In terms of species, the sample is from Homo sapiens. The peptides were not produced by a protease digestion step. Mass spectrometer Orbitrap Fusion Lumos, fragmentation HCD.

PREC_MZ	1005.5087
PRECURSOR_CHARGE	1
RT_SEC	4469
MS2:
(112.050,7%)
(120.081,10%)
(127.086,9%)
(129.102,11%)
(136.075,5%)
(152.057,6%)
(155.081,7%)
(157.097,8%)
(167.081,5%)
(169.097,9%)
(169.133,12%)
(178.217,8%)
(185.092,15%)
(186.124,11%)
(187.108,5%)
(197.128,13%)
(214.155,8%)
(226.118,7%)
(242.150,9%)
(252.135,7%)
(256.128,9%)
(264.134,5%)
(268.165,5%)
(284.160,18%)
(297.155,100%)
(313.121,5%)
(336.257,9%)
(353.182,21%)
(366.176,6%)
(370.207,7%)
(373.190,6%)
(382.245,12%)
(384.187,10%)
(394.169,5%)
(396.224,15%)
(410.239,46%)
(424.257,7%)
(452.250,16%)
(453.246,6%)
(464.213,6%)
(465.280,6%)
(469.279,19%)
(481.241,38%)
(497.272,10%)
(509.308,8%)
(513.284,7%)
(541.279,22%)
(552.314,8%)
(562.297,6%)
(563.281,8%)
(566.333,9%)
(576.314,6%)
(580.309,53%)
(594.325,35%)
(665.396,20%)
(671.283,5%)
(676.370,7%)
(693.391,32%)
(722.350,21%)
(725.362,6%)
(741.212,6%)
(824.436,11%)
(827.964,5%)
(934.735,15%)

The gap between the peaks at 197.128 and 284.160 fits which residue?
gap=87.032; residue=serine (S); residue mass=87.032

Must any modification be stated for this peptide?
None to report.

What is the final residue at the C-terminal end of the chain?
Tyrosine (Y).

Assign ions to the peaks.
int. PAQ (297.155), b6 (580.309), int. PAQI (410.239), int. PSPAQ (481.241), int. PSPAQI (594.325), b7 (693.391), int. PAQIM (541.279), y6 (722.350), int. PSPA (353.182), a7 (665.396), b3 (284.160), b5 (452.250), b2 (197.128), a2 (169.133), b8 (824.436), int. SPAQ (384.187), int. SPA (256.128), a6 (552.314), b6-NH3 (563.281), a5 (424.257), b7-NH3 (676.370), b6-H2O (562.297), int. QIM (373.190), immonium Y (136.075), y2 (313.121)

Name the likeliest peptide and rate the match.
1. VPSPAQIMY (99%)

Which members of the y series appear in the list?
y2 and y6.

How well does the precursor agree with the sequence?
The error is +1.3 ppm relative to the theoretical m/z of 1005.5074.

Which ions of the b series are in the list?
b2, b3, b5, b6, b7 and b8.

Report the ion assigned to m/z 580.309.
Identity of m/z 580.309: b6 - the first 6 residues (VPSPAQ), charge 1+.